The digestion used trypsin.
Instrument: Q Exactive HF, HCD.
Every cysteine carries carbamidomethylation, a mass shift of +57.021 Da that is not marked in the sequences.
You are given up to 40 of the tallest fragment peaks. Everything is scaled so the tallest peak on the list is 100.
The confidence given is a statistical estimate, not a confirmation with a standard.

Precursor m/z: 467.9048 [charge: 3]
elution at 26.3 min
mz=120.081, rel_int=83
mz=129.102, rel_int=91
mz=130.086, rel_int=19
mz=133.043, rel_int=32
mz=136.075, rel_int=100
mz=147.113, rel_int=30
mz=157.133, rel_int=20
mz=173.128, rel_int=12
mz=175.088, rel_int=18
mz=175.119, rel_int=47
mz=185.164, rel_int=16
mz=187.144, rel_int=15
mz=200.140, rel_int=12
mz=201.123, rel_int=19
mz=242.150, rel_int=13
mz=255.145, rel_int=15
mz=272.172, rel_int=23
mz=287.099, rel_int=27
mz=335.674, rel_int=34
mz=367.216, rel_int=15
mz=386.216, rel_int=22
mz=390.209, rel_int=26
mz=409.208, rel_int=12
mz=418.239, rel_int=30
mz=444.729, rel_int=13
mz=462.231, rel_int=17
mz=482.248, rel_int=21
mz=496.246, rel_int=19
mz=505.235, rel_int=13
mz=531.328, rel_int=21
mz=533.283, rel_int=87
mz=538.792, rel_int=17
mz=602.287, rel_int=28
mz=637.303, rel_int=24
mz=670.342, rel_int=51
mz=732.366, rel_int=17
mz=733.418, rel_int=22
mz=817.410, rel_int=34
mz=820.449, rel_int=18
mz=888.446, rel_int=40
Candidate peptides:
1) KGNDVAFHFNPR [near certain]
Molecular formula: C63H92N20O17; Calculated mass: 1400.6949 Da; Precursor mass error: -1.7 ppm; Backbone bonds with an ion: 8 of 11; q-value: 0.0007; Order not fixed by the main ion series: G2-V5
Fragment assignments: 120.081 imm. F; 175.119 y1+; 255.145 y2-NH3+; 272.172 y2+; 287.099 internal GND; 335.674 y5++; 386.216 y3+; 409.208 y6++; 444.729 y7++; 462.231 precursor-NH3+++; 496.246 b5-H2O+; 533.283 y4+; 637.303 y11++; 670.342 y5+; 732.366 b7+; 817.410 y6+; 888.446 y7+